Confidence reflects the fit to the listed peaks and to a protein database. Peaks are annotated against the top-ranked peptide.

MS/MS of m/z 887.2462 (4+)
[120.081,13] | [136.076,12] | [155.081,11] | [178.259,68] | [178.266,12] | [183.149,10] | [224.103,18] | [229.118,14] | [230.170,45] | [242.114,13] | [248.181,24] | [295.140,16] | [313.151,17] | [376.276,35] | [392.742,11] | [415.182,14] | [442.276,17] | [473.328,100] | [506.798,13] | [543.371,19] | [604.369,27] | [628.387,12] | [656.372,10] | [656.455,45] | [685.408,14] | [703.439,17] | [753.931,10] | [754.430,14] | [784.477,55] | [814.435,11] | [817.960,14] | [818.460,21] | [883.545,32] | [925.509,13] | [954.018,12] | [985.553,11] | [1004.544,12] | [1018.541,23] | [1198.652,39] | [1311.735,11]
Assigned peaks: {"y1 +K(+229.16)": 376.276, "y2 +P": 473.328, "y3 +M": 604.369, "y4 +V": 703.439, "b4": 628.387, "b5 +G": 685.408, "b6 +V": 784.477, "b7 +V": 883.545, "b10 +EAD": 1198.652, "b11 +L": 1311.735, "int(GP)": 155.081, "int(ID)": 229.118, "int(VEAD)": 415.182, "imm(F)": 120.081, "imm(Y)": 136.076, "whole tag": 230.170}
Rank 1: (+229.16)-GLIDGVVEADLVEALQEFGPISYVVVMPK(+229.16)
Reliability: 90%
Molecular formula: C158[13C]8H267N33[15N]2O47S
Error: +1.4 ppm
Intensity explained: 51%
Bond coverage: 10 of 28
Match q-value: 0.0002
Measured neutral mass: 3544.956 Da
Order taken from the database: G1-D4, E8-D10, V12-V25

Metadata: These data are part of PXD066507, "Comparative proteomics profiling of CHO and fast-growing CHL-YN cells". Sample source (organism): Cricetulus griseus. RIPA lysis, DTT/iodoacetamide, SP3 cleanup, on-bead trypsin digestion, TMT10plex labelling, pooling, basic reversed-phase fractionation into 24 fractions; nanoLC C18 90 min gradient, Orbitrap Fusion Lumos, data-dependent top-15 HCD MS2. Digestion protease: trypsin. For these measurements the instrument was Orbitrap Fusion Lumos and fragmentation was done by HCD.